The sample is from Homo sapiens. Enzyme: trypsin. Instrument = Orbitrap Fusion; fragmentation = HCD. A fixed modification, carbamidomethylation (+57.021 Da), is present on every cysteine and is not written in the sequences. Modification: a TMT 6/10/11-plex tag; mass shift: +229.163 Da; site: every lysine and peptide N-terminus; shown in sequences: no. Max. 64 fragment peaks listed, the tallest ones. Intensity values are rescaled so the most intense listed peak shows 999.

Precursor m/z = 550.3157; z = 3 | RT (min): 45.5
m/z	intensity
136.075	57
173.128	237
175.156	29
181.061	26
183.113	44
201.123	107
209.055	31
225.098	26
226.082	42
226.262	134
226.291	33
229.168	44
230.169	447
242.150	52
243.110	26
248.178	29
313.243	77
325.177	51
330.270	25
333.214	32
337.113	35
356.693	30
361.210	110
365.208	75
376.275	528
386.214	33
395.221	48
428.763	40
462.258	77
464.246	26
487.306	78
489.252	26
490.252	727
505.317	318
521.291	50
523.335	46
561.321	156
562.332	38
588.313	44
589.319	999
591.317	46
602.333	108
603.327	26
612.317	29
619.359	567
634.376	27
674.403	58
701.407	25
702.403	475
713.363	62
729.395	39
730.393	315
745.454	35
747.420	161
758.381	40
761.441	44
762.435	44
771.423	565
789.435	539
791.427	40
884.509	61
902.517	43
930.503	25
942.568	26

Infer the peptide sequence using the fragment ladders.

Taking the precursor at m/z 550.3157 with its charge of 3+, we get a neutral mass of 1647.925 Da.

y series, C-terminal end first, starting from the mass of water plus a proton (19.018):
y1 376.275: +357.257 = K(+229.16)
y2 505.317: +129.042 = E
y3 619.359: +114.042 = N
y4 747.420: +128.061 = Q
Step from the last y ion to MH+: 901.51 = a gap of unknown composition

b fragments, read from the N-terminus, starting with one proton (1.007):
b1 361.210: +360.203 = M with the terminal +229.16
b2 490.252: +129.042 = E
b3 589.319: +99.067 = V
b4 702.403: +113.084 = L/I
b5 789.435: +87.032 = S
b6 902.517: +113.082 = L/I

The peptide assignment is MEVISLQNEK, for which the calculated mass is 1647.927 Da. These steps cannot tell L from I.

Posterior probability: 99%
Peaks accounted for: {"173.128": "IS-CO internal", "183.113": "IS-H2O internal", "201.123": "IS internal", "230.169": "whole tag", "242.150": "LQ internal", "243.110": "QN internal", "333.214": "a1", "361.210": "b1", "365.208": "y4-H2O^2+", "376.275": "y1", "462.258": "a2", "487.306": "y2-H2O", "490.252": "b2", "505.317": "y2", "561.321": "a3", "589.319": "b3", "602.333": "y3-NH3", "619.359": "y3", "702.403": "b4", "730.393": "y4-NH3", "747.420": "y4", "761.441": "a5", "771.423": "b5-H2O", "789.435": "b5", "884.509": "b6-H2O", "902.517": "b6", "930.503": "y6-NH3"}